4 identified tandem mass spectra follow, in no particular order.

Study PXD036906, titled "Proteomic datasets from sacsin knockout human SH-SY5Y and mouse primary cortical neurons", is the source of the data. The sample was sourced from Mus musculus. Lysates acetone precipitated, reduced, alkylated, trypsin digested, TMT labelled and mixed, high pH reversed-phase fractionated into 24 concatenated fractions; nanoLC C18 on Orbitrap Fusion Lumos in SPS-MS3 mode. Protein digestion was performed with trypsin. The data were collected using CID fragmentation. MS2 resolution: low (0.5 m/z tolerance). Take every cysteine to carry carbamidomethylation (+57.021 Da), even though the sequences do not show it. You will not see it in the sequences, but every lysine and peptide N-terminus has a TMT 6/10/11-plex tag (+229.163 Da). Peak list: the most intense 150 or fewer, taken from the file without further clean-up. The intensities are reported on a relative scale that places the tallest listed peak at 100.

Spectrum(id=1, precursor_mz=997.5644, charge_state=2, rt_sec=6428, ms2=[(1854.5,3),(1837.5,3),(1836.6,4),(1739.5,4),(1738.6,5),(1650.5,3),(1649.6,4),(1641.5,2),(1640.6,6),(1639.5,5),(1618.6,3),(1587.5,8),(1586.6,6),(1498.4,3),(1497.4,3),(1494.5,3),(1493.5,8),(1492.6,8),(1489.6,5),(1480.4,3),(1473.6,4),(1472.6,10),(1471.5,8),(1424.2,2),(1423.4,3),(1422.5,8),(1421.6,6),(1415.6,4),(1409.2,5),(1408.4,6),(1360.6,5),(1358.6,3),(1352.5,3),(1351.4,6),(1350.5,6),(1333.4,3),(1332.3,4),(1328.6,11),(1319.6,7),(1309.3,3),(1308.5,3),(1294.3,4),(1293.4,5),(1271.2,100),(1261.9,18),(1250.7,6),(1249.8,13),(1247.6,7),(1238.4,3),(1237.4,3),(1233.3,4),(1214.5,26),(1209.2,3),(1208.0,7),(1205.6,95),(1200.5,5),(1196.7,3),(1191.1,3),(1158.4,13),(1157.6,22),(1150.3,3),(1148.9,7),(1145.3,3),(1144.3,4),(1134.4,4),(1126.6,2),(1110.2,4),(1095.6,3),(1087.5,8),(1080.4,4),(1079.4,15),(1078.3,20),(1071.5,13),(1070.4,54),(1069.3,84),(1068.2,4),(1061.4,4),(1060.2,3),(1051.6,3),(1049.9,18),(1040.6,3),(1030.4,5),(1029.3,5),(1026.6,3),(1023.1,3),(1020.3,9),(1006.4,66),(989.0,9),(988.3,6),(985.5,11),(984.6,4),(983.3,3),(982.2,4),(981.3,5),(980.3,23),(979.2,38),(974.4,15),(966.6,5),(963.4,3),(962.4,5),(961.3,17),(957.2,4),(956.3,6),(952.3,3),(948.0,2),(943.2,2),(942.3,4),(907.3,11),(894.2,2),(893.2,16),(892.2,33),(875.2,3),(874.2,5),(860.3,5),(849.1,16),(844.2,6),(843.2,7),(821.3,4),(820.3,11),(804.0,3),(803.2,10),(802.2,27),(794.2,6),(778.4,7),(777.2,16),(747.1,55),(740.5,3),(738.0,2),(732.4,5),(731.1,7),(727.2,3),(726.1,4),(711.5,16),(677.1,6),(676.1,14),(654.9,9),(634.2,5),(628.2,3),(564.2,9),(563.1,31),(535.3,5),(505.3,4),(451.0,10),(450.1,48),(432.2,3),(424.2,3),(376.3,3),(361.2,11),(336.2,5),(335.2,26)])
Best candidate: DSFSQLINLLEEK
Confidence: 99%
Also possible: nothing close
Matched intensity: 5%
Peak labels: 376.3 -> y1 | 505.3 -> y2 | 634.2 -> y3 | 974.4 -> y6 | 1328.6 -> y9 | 432.2 -> b2 | 907.3 -> b6 | 1247.6 -> b9 | 777.2 -> b5-NH3 | 778.4 -> b5-NH3 isotope

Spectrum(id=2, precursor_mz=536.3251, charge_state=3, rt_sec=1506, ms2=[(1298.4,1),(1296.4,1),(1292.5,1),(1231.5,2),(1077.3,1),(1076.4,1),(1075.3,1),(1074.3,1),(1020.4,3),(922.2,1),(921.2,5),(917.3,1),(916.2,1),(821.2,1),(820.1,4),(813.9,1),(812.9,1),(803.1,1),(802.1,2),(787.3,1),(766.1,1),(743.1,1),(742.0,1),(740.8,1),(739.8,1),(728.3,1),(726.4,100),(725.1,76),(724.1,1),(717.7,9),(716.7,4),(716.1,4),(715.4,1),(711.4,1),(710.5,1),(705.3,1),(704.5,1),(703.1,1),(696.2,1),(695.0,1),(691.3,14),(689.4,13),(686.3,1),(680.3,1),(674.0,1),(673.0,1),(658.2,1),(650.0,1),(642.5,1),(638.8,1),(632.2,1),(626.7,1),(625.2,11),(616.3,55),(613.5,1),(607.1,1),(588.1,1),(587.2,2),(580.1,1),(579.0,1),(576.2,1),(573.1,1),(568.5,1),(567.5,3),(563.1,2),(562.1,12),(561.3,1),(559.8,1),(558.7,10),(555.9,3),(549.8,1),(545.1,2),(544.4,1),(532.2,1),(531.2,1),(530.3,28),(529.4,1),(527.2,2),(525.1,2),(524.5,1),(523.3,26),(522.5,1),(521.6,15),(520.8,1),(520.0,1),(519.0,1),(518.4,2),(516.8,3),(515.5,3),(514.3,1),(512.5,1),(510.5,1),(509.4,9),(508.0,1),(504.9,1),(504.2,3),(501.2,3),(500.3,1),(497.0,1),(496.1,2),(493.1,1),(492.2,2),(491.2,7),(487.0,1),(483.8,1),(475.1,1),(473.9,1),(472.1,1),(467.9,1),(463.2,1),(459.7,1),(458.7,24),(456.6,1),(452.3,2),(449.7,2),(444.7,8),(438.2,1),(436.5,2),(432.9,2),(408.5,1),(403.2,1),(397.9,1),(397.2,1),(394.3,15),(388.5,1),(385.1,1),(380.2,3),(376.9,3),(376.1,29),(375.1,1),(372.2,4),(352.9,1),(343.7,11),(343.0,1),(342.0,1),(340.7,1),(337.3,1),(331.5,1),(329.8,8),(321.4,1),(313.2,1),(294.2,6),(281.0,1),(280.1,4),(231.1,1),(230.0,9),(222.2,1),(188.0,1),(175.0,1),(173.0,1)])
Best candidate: KVTEEADK
Confidence: 99%
Also possible: nothing close
Matched intensity: 40%
Peak labels: 376.1 -> y1 | 491.2 -> y2 | 562.1 -> y3 | 691.3 -> y4 | 820.1 -> y5 | 921.2 -> y6 | 1020.4 -> y7 | 294.2 -> b1++ | 343.7 -> b2++ | 394.3 -> b3++ | 458.7 -> b4++ | 523.3 -> b5++ | 558.7 -> b6++ | 616.3 -> b7++ | 530.3 -> precursor-H2O+++ | 376.9 -> y1 isotope | 492.2 -> y2 isotope | 563.1 -> y3 isotope | 821.2 -> y5 isotope | 922.2 -> y6 isotope

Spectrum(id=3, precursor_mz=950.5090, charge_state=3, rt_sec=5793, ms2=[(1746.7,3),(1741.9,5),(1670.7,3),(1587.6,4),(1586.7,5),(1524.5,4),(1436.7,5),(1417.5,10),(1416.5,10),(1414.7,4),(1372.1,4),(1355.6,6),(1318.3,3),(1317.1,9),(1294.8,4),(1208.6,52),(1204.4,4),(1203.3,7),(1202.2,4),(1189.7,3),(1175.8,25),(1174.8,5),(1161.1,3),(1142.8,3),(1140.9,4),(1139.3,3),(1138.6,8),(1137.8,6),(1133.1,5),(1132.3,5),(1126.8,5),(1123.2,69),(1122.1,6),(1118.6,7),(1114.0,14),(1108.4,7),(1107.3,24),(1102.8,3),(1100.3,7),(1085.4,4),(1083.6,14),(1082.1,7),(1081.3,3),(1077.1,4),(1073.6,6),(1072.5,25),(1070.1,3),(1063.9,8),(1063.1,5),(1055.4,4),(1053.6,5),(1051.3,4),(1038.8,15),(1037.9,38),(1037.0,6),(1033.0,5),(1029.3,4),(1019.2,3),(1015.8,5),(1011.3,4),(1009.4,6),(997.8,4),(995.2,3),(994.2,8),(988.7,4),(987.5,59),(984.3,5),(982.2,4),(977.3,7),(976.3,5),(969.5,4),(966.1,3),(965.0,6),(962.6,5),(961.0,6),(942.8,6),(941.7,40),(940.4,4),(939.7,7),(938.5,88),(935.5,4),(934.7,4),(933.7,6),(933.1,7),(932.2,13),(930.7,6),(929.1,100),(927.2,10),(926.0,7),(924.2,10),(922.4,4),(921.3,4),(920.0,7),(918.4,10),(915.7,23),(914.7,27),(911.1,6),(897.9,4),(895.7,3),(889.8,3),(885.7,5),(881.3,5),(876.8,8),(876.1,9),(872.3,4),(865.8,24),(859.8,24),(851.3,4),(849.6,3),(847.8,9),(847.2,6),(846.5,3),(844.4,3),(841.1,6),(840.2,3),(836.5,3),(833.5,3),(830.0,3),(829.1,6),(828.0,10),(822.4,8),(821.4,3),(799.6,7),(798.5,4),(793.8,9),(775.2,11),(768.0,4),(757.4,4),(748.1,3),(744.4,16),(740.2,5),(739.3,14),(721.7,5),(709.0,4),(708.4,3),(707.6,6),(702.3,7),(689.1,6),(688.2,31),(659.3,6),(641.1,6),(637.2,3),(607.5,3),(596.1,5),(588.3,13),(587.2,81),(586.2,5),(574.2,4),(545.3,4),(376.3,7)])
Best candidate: SSSTSWELPLVAVCQVTSTPNK
Confidence: 90%
Also possible: nothing close
Matched intensity: 29%
Peak labels: 587.2 -> y3 | 688.2 -> y4 | 775.2 -> y5 | 994.2 -> b7 | 1107.3 -> b8 | 1416.5 -> b11 | 744.4 -> b12++ | 1586.7 -> b13 | 793.8 -> b13++ | 1746.7 -> b14 | 987.5 -> b16++ | 1037.9 -> b17++ | 1072.5 -> b18-H2O++ | 1123.2 -> b19-H2O++ | 588.3 -> y3 isotope | 689.1 -> y4 isotope | 995.2 -> b7 isotope | 1108.4 -> b8 isotope | 1417.5 -> b11 isotope | 1587.6 -> b13 isotope

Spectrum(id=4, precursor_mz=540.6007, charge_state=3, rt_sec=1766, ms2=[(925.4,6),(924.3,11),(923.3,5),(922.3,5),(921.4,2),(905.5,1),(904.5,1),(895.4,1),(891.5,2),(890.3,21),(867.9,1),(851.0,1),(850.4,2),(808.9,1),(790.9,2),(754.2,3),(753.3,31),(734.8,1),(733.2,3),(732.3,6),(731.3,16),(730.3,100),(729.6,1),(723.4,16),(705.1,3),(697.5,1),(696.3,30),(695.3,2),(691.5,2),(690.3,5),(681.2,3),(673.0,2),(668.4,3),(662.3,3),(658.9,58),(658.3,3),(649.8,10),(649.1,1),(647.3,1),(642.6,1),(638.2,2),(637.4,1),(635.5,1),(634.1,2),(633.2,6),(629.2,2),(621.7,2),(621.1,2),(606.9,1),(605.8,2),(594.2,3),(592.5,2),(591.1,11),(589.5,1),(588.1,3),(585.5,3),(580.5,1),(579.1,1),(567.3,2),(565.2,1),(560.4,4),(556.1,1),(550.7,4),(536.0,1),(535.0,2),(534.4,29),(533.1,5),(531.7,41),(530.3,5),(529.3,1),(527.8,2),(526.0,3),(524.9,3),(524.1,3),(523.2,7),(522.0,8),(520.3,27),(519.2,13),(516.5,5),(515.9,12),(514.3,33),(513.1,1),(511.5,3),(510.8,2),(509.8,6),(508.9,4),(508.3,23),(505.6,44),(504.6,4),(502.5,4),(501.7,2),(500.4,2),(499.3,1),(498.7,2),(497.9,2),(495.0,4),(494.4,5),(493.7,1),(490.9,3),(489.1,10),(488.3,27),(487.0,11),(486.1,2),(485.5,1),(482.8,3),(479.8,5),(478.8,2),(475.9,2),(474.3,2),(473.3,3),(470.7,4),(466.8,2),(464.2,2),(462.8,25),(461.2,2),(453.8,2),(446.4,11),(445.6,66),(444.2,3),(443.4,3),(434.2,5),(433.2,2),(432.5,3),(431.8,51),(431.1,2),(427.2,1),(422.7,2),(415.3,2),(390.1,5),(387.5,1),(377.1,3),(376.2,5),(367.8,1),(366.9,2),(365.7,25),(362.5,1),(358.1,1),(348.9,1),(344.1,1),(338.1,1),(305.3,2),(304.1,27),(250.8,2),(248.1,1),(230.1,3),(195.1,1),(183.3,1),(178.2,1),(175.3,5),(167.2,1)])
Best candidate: SSYEGHPLSEER
Confidence: 99%
Also possible: nothing close
Matched intensity: 46%
Peak labels: 304.1 -> y2 | 433.2 -> y3 | 520.3 -> y4 | 633.2 -> y5 | 730.3 -> y6 | 365.7 -> y6++ | 434.2 -> y7++ | 924.3 -> y8 | 462.8 -> y8++ | 567.3 -> b3 | 696.3 -> b4 | 753.3 -> b5 | 890.3 -> b6 | 445.6 -> b6++ | 550.7 -> b8++ | 594.2 -> b9++ | 658.9 -> b10++ | 723.4 -> b11++ | 649.8 -> b10-H2O++ | 634.1 -> y5 isotope | 697.5 -> b4 isotope | 731.3 -> y6 isotope | 754.2 -> b5 isotope | 891.5 -> b6 isotope | 925.4 -> y8 isotope